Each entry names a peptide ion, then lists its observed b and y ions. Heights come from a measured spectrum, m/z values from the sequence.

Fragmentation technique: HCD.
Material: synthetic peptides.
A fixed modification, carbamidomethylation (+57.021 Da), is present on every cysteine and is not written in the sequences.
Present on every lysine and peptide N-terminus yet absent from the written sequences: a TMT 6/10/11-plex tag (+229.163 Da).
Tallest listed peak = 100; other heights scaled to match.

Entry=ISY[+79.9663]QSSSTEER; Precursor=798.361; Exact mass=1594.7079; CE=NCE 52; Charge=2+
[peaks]
175.119=100.0 y1
304.162=59.0 y2
343.254=54.0 b1
430.286=50.0 b2
433.204=7.0 y3
534.252=5.0 y4
621.284=4.0 y5
673.316=12.0 b3
708.316=4.0 y6
795.348=2.0 y7
801.375=7.0 b4
888.407=2.0 b5

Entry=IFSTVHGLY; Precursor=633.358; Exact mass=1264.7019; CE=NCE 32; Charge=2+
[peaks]
182.081=4.0 y1
295.165=1.0 y2
343.254=3.0 b1
457.768=43.0 b6++
486.279=100.0 b7++
489.246=15.0 y4
542.821=17.0 b8++
577.355=4.0 b3
678.402=31.0 b4
777.471=74.0 b5
914.530=5.0 b6
923.462=1.0 y8
971.551=2.0 b7

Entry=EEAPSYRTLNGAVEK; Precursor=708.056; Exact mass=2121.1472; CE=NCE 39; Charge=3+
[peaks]
359.213=44.0 b1
376.276=100.0 y1
488.255=60.0 b2
505.318=47.0 y2
531.775=16.0 b7++
559.292=50.0 b3
604.387=28.0 y3
675.424=15.0 y4
690.396=7.0 y10++
695.862=7.0 b10++
724.373=5.0 b11++
732.445=40.0 y5
743.377=28.0 b5
759.891=10.0 b12++
782.438=22.0 y12++
809.425=9.0 b13++
817.957=43.0 y13++
846.488=22.0 y6
873.947=11.0 b14++
882.478=22.0 y14++
906.441=12.0 b6
959.572=8.0 y7
1060.620=11.0 y8

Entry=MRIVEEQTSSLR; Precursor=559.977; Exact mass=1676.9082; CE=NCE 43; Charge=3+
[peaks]
175.119=100.0 y1
259.160=23.0 b2++
288.203=9.0 y2
361.211=16.0 b1
365.236=24.0 b4++
375.235=14.0 y3
429.757=12.0 b5++
462.267=22.0 y4
494.278=31.0 b6++
558.308=32.0 b7++
563.315=32.0 y5
608.831=17.0 b8++
652.348=7.0 b9++
691.373=17.0 y6
752.406=7.0 b11++
820.416=16.0 y7
858.507=8.0 b5
949.458=13.0 y8
987.549=7.0 b6
1048.527=6.0 y9

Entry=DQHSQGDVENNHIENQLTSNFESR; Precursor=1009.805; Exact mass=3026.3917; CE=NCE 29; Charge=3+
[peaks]
175.119=8.8 y1
262.151=26.5 y2
345.197=23.5 b1
391.194=5.9 y3
441.717=2.9 b6++
473.256=11.8 b2
499.230=23.5 b7++
538.262=5.9 y4
548.765=11.8 b8++
610.315=20.6 b3
613.286=14.7 b9++
652.305=5.9 y5
670.307=17.7 b10++
697.347=11.8 b4
727.329=32.3 b11++
739.337=23.5 y6
787.882=20.6 y13++
795.858=61.8 b12++
825.405=11.8 b5
840.385=35.3 y7
844.903=5.9 y14++
852.400=29.4 b13++
882.427=2.9 b6
901.924=5.9 y15++
916.922=23.5 b14++
953.469=29.4 y8
966.446=5.9 y16++
973.943=14.7 b15++
997.454=38.2 b7
1015.980=11.8 y17++
1037.972=17.7 b16++
1081.527=20.6 y9
1094.514=11.8 b17++
1096.522=14.7 b8
1145.038=2.9 b18++
1195.570=41.2 y10
1209.549=2.9 y21++
1225.565=17.7 b9
1245.576=2.9 b20++
1324.613=100.0 y11
1339.608=11.8 b10
1383.631=5.9 b22++
1427.147=5.9 b23++
1437.697=52.9 y12
1453.651=26.5 b11
1574.756=8.8 y13

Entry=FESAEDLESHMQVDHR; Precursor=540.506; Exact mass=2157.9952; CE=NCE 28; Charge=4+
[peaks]
175.119=11.0 y1
312.178=87.0 y2
337.159=1.0 y8+++
377.239=12.0 b1
417.868=8.0 y10+++
427.205=9.0 y3
456.210=4.0 y11+++
461.719=14.0 y7++
499.225=1.0 y12+++
505.235=46.0 y8++
506.281=32.0 b2
526.273=10.0 y4
569.757=62.0 y9++
593.313=74.0 b3
626.299=51.0 y10++
654.332=11.0 y5
664.350=86.0 b4
683.812=100.0 y11++
748.333=51.0 y12++
783.852=6.0 y13++
785.372=14.0 y6
793.393=16.0 b5
908.420=27.0 b6
922.431=5.0 y7
924.420=1.0 b14++
1009.463=4.0 y8
1138.506=1.0 y9